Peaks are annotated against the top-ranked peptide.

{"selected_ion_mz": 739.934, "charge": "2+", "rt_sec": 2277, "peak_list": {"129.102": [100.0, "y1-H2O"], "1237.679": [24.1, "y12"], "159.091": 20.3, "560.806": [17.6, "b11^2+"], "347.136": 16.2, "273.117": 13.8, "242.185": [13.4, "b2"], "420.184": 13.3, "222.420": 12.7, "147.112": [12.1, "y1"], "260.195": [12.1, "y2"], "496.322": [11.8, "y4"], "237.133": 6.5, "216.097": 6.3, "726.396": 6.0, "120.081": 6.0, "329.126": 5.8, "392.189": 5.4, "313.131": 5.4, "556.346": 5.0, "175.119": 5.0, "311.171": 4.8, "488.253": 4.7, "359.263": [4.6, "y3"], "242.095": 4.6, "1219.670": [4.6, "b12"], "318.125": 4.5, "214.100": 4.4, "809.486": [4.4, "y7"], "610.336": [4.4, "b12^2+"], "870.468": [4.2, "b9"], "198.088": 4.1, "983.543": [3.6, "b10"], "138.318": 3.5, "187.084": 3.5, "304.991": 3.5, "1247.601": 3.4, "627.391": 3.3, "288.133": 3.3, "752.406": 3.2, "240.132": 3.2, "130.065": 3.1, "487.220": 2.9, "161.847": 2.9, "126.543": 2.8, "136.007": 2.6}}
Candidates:
1. LKGSGNLEAIHVIK: 99%
Elemental formula: C66H115N19O19
Calculated mass: 1477.8617 Da
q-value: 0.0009
Source protein: T-complex protein 1 subunit beta (Cct2, P80314)
Position in protein: 190-203
Species: Mus musculus
Precursor neutral mass: 1477.853 Da
Residues the ladder does not order: L1-K2, G3-L7, E8-A9

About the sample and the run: The material is from Mus musculus. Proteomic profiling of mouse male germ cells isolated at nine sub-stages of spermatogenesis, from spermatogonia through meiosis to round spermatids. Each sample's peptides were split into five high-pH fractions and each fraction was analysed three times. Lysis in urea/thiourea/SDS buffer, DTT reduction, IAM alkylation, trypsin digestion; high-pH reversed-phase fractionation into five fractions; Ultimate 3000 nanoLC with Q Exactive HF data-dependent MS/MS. Sample conditions: material: male germ cells; fraction: fraction 5. The sample was digested using trypsin. MS instrument: Q Exactive HF | fragmentation: HCD.